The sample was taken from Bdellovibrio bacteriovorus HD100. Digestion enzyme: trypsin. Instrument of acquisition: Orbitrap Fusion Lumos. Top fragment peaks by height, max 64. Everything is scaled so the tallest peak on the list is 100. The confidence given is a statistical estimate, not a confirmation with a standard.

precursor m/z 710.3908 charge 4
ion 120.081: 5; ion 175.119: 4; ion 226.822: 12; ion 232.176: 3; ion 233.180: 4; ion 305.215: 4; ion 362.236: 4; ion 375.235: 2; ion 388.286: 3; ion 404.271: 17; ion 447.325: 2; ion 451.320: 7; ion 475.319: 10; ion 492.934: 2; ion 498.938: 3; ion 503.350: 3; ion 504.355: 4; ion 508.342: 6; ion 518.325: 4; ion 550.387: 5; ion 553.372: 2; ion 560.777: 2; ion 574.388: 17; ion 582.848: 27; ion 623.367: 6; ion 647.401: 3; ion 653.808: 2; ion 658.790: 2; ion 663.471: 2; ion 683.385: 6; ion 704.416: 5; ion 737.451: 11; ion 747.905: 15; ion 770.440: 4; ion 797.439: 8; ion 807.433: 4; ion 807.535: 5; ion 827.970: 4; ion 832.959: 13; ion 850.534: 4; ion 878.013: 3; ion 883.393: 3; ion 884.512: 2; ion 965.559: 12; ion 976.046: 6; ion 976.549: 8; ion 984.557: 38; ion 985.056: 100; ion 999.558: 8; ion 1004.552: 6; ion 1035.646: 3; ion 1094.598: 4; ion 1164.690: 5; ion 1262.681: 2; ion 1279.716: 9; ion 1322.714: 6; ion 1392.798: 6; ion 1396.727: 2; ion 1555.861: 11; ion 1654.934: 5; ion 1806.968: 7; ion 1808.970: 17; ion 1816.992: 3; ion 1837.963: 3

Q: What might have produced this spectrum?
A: [TMTpro]-VK[TMTpro]DDNGQEVALGSFFDGK[TMTpro] 99%

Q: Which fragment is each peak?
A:
  120.081 immonium F
  305.215 whole tag
  451.320 y1
  508.342 y2
  623.367 y3
  683.385 b7²⁺
  747.905 b8²⁺
  770.440 y4
  797.439 b9²⁺
  832.959 b10²⁺
  1816.992 b12-H2O
Likely also present: [TMTpro]-GIVYIDEIDK[TMTpro]ISR/3 at m/z 710.42, with y1 175.119, y3 375.235, b2 475.319, b3 574.388, b4 737.451, y4 807.535, b5 850.534, b6 965.559, y6 1035.646, b7 1094.598, y7 1164.690, y8 1279.716, b9 1322.714, y9 1392.798, y10 1555.861, y11 1654.934